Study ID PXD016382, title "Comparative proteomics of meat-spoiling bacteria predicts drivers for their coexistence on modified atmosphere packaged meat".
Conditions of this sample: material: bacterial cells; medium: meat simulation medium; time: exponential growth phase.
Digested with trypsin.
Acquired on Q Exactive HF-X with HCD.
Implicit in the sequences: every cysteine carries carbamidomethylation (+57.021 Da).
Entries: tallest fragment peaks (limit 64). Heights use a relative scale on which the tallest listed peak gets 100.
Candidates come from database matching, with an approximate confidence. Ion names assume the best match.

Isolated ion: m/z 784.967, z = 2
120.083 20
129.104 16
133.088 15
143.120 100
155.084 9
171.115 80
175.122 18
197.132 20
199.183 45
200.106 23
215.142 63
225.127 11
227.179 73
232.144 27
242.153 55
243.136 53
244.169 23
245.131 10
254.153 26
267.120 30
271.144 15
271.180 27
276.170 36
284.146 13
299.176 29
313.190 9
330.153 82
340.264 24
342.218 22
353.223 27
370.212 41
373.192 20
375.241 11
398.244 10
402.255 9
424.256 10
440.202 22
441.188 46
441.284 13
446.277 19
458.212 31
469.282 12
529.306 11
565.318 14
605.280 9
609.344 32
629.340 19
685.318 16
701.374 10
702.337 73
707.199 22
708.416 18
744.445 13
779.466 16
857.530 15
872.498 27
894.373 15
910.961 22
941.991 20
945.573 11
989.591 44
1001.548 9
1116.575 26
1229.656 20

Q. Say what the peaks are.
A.
y2 +PK 244.169
y5 +GLD 529.306
y8 +PFV 872.498
y9 +E 1001.548
y10 +D 1116.575
y11 +L 1229.656
b2 +LL 227.179
b3 +I 340.264
y1-H2O 129.104
a2 199.183
imm(F) 120.083

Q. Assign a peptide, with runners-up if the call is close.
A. LLILDEPFVGLDPK - probable

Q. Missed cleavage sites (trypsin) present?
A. There are none.

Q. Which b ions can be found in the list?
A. b2 and b3.

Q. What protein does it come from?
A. Putative ABC transporter ATP-binding protein (BTBSAS_20182, A0A2X0S6F4, Brochothrix thermosphacta), residues 156 to 169; it is shared, with other genes numbering 1.

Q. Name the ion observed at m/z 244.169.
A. Assignment for m/z 244.169: y2, i.e. the last 2 residues (PK), charge 1+.